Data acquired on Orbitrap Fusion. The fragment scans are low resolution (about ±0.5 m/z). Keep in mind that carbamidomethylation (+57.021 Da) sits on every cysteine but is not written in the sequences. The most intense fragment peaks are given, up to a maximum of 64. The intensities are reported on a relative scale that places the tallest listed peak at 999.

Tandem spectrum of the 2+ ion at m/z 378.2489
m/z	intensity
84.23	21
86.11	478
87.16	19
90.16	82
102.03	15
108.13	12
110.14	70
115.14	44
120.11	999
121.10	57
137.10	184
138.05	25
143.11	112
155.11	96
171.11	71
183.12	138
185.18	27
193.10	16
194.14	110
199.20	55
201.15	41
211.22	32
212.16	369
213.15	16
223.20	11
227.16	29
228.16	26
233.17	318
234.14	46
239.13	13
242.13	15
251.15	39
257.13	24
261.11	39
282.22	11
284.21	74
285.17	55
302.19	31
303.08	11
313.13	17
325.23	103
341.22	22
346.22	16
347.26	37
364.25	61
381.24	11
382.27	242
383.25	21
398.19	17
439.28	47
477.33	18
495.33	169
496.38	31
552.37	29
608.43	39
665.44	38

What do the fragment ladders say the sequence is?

Precursor (2+) at m/z 378.2489: neutral mass 754.483 Da.

y-ion series, C-terminus onward, starting at 19.018 (water plus a proton):
y(n) 155.11: +136.09 = an open gap
y(n) 212.16: +57.05 = G
y(n) 325.23: +113.07 = L/I
y(n) 382.27: +57.04 = G
y(n) 495.33: +113.06 = L/I
y(n) 608.43: +113.10 = L/I
Subtracting the last y ion from MH+: 147.06 = F

These steps get as far as FLLGLG{136.09}, leaving the gaps open. Each L may be isoleucine.

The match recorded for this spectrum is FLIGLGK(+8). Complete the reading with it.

136.09: K(+8), 136.109 by calculation
Whole peptide: calculated 754.483 Da, measured 754.483.

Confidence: 99%
Peak labels: 86.11 L/I immonium; 137.10 y1-H2O; 155.11 y1; 194.14 y2-H2O; 212.16 y2; 233.17 a2; 261.11 b2; 325.23 y3; 364.25 y4-H2O; 382.27 y4; 383.25 y4 iso1; 495.33 y5; 496.38 y5 iso1; 608.43 y6